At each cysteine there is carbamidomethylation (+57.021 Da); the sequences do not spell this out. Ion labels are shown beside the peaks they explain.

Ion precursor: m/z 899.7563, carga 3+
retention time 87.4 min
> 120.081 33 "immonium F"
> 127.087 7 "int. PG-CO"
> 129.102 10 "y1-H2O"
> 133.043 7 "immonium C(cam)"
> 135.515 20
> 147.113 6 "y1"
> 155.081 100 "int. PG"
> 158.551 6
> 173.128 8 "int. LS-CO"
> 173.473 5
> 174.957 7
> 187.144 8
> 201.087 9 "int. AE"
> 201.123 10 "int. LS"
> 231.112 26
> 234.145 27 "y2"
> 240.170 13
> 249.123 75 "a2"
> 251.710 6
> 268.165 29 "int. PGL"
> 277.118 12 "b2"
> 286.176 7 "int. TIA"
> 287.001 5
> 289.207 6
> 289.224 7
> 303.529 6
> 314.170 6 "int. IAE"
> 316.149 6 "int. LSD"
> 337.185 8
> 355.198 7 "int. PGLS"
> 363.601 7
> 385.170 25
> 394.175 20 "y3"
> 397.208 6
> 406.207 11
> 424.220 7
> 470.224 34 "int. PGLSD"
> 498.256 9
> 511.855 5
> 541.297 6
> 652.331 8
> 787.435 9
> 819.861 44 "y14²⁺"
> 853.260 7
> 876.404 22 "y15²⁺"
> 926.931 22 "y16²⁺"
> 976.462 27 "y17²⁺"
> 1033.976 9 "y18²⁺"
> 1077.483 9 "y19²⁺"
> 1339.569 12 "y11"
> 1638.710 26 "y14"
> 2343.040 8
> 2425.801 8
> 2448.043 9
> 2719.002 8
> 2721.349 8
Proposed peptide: EFPGLSDVTIAEVDCTAERNVCSK (strong, 90%)
Modifications: only the fixed ones
Monoisotopic mass: 2696.2422 Da
Backbone bonds with an ion: 11 of 23
Neutral mass: 2696.247 Da
Stretches of unproven order: E1-F2, P3-L5, A11-V13, D14-V21

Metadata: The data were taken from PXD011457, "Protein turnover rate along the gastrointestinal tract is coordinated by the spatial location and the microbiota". Organism(s): Mus musculus. Sample conditions: fraction: SAX fraction pH 3. Digestion was done with trypsin. Frag. method: HCD.